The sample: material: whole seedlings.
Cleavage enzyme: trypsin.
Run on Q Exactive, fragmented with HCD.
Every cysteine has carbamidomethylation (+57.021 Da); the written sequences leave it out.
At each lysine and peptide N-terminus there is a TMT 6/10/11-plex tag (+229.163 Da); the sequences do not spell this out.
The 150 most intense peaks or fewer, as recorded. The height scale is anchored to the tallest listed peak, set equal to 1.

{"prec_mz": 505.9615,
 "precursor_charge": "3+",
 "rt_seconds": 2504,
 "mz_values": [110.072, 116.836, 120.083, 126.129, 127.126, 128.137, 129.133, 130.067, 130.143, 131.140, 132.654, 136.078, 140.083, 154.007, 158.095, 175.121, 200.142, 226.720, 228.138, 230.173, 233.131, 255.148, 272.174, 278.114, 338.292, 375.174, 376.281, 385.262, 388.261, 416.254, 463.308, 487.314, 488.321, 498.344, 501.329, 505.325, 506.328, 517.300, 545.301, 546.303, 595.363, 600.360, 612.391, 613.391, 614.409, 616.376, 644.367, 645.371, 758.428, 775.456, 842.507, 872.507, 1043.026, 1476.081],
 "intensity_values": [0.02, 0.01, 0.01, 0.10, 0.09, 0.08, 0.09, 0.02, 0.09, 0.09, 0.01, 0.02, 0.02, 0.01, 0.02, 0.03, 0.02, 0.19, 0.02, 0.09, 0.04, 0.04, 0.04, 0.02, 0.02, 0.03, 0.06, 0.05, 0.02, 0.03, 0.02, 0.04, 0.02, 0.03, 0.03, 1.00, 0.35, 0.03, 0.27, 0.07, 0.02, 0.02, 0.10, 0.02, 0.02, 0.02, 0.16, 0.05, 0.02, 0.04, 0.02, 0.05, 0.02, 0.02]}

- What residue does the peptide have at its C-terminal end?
  Arginine, R.

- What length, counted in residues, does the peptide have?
  A total of 10 residues.

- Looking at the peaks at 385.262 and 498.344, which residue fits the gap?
  Taking the difference yields 113.082, in agreement with leucine or isoleucine (L/I), residue mass 113.084.

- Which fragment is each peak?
  b2 at 545.301, b3 at 644.367, y5 at 612.391, reporter at 126.129, reporter at 130.143, reporter at 127.126, reporter at 131.140, intact tag at 230.173, reporter at 129.133, reporter at 128.137, b2+i at 546.303, b3+i at 645.371, y7 at 872.507, y3 at 385.262, y2-NH3 at 255.148, y2 at 272.174, y6 at 775.456, a2 at 517.300, y4 at 498.344, y1 at 175.121, b1 at 416.254, internal PYN at 375.174, y5+i at 613.391, internal NL at 228.138, internal NL-CO at 200.142, imm(Y) at 136.078, y6-NH3 at 758.428, a3 at 616.376, y5-NH3 at 595.363, a1 at 388.261, internal YN at 278.114, y1-NH3 at 158.095

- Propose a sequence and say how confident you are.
  WEVPYNLLPR
Assignment confidence: 0.99

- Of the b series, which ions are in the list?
  b1, b2 and b3.

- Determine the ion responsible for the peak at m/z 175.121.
  The peak at m/z 175.121 comes from y1, that is, the last residue (R), charge 1+.